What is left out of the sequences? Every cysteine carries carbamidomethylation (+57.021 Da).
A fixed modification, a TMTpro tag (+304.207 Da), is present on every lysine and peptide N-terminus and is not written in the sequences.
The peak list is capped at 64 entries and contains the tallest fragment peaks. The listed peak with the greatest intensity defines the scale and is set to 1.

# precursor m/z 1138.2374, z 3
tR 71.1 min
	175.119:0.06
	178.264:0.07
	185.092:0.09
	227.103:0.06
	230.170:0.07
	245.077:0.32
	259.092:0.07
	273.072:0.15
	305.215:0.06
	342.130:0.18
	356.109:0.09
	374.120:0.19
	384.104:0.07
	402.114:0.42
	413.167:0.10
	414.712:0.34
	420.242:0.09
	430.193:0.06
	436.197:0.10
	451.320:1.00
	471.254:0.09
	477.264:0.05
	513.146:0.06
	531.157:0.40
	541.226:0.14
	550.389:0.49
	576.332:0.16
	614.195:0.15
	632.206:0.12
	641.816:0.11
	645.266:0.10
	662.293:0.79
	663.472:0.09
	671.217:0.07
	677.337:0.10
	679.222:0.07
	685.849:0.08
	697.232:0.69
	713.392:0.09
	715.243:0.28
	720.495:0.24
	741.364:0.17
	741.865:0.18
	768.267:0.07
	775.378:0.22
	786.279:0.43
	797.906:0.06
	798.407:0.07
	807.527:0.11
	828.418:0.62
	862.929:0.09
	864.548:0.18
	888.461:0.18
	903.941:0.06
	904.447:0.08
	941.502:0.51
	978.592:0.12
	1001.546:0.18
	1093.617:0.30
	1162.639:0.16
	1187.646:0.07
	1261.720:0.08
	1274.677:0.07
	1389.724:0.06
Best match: DGVHDIPEDAQLETAENSSVIIIPECTR
Reliability: 99%
Elemental formula: C138[13C]7H235N37[15N]2O53S
Intensity explained: 42%
Bond coverage: 18 of 27
Protein's organism: Mus musculus
Precursor neutral mass: 3411.690 Da
Peak annotations:
175.119	y1
436.197	y3
662.293	y5
775.378	y6
888.461	y7
1001.546	y8
1187.646	y10
1274.677	y11
420.242	b1
477.264	b2
576.332	b3
713.392	b4
828.418	b5
414.712	b5++
941.502	b6
471.254	b6++
641.816	b9++
677.337	b10++
741.364	b11++
797.906	b12++
645.266	y5-NH3
903.941	b14-H2O++
342.130	PED internal
413.167	PEDA internal
541.226	PEDAQ internal
305.215	cleaved tag
741.865	b11++ 13C
798.407	b12++ 13C
904.447	b14-H2O++ 13C

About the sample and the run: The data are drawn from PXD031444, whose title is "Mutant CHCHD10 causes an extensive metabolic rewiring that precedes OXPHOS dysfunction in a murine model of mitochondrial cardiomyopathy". The sample is from Mus musculus. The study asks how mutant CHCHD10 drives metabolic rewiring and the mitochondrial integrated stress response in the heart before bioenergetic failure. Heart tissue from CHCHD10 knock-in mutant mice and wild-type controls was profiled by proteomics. Recorded for this sample: material: heart. Proteins were subjected to digestion with trypsin. These are HCD spectra acquired on Orbitrap Fusion Lumos.